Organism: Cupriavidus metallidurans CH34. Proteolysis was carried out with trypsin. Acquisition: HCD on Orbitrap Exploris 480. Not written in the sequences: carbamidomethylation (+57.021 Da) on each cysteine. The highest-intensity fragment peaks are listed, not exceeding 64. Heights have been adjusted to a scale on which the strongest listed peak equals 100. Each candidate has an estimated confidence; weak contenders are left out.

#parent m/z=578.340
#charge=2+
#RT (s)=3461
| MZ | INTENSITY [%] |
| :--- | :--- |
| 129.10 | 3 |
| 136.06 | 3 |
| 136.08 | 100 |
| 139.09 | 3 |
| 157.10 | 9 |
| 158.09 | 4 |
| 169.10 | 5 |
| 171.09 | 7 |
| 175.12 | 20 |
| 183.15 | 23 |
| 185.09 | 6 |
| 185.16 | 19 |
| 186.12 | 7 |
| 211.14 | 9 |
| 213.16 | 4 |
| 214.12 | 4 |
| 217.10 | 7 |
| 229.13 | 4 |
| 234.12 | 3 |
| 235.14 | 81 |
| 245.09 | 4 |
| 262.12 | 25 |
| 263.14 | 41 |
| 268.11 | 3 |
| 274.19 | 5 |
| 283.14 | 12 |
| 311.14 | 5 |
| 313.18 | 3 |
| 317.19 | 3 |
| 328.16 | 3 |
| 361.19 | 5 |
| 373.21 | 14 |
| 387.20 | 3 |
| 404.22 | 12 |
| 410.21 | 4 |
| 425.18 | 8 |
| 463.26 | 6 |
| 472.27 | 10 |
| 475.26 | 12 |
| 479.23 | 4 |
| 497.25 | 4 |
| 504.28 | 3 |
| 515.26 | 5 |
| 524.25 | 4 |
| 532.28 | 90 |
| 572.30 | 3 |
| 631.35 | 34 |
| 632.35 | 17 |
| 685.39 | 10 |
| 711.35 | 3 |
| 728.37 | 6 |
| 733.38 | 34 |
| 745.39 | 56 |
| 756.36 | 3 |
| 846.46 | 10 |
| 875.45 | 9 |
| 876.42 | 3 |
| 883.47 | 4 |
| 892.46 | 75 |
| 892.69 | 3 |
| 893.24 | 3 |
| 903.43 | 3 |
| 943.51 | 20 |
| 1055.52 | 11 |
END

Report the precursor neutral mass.
1154.665 Da; that is (m/z − 1.00728) times 2.

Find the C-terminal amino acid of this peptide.
Arginine (R)

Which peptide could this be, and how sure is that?
LVPLTQTEVR
Estimated confidence: 99%

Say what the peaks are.
158.09 = y1-NH3, 175.12 = y1, 185.16 = a2, 213.16 = b2, 274.19 = y2, 463.26 = y8-H2O 2+, 472.27 = y8 2+, 504.28 = y4, 632.35 = y5, 733.38 = y6, 846.46 = y7, 943.51 = y8
Probably co-isolated: VYFNVGAGTAR, charge 2, m/z 577.80; its peaks: 263.14 = b2, 404.22 = y4, 410.21 = b3, 475.26 = y5, 524.25 = b4, 532.28 = y6, 631.35 = y7, 745.39 = y8, 892.46 = y9